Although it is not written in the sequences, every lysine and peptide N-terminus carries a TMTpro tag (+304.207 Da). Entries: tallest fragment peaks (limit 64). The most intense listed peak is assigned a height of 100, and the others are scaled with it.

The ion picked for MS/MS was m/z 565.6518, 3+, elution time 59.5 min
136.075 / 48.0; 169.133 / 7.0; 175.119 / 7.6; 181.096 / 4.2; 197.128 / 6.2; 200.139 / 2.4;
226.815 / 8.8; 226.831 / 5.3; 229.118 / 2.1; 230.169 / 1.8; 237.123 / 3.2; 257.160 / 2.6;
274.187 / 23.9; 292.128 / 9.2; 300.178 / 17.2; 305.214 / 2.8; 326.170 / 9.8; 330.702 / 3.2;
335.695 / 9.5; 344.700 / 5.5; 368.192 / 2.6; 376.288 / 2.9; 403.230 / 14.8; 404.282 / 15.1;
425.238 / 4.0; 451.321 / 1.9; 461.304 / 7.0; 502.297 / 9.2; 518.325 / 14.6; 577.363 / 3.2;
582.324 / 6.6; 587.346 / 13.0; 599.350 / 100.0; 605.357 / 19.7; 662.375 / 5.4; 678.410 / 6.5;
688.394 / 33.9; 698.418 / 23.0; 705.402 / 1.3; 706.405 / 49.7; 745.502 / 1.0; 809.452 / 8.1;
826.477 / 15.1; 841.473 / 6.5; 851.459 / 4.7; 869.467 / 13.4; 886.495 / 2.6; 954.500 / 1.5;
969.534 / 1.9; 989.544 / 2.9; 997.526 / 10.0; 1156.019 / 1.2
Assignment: VGGSTYQVPVEVR
Confidence: 99%
Formula: C69[13C]7H124N18[15N]2O23
Calculated mass: 1693.9324 Da
Share of listed intensity explained: 89%
Backbone bonds with an ion: 12 of 12
Measured neutral mass: 1693.934 Da
Stretches of unproven order: none
Annotation: 136.075 is Y immonium, 169.133 is internal VP-28, 175.119 is y1, 197.128 is internal VP, 229.118 is internal VE, 257.160 is y2-17, 274.187 is y2, 292.128 is internal YQ, 300.178 is y5^2, 305.214 is intact tag, 326.170 is internal PVE, 376.288 is a1, 403.230 is y3, 404.282 is b1, 425.238 is internal VPVE, 461.304 is b2, 502.297 is y4, 518.325 is b3, 577.363 is a4, 582.324 is y5-17, 587.346 is b4-18, 599.350 is y5, 605.357 is b4, 678.410 is a5, 688.394 is b5-18, 698.418 is y6, 706.405 is b5, 809.452 is y7-17, 826.477 is y7, 841.473 is a6, 851.459 is b6-18, 869.467 is b6, 969.534 is a7, 989.544 is y8, 997.526 is b7

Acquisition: Cleavage enzyme: trypsin. Spectra were acquired on Orbitrap Fusion Lumos.